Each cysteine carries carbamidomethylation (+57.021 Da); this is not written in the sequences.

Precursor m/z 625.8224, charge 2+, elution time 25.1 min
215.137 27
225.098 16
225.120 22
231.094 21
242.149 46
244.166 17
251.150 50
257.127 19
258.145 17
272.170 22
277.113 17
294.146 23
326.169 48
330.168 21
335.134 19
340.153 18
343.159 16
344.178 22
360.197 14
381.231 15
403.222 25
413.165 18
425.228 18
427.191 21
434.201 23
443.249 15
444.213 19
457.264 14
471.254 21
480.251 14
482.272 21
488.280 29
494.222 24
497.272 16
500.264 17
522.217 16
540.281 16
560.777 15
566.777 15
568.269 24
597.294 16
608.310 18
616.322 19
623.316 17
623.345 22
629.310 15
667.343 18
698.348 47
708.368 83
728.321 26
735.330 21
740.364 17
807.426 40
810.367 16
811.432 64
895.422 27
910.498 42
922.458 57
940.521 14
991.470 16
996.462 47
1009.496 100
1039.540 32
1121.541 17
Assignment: LQSDVGYNVQK (0.99)
Modifications: none | Theoretical neutral mass: 1249.6303 Da | Mass error: -0.0 ppm | Residues the ladder does not order: L1-Q2, G6-Y7, N8-K11
Interpreted peaks: {"488.28": "y4", "708.37": "y6", "807.43": "y7", "922.46": "y8", "1009.50": "y9", "242.15": "b2", "444.21": "b4", "258.15": "y2-NH3", "471.25": "y4-NH3", "991.47": "y9-H2O", "560.78": "y10-NH3++", "225.12": "b2-NH3", "335.13": "internal-GYN", "434.20": "internal-VGYN"}

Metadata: Sample origin: Arabidopsis thaliana. Sample details: extract: IgG bead affinity purification, in-gel tryptic digest. Enzyme: trypsin. Measured on maXis.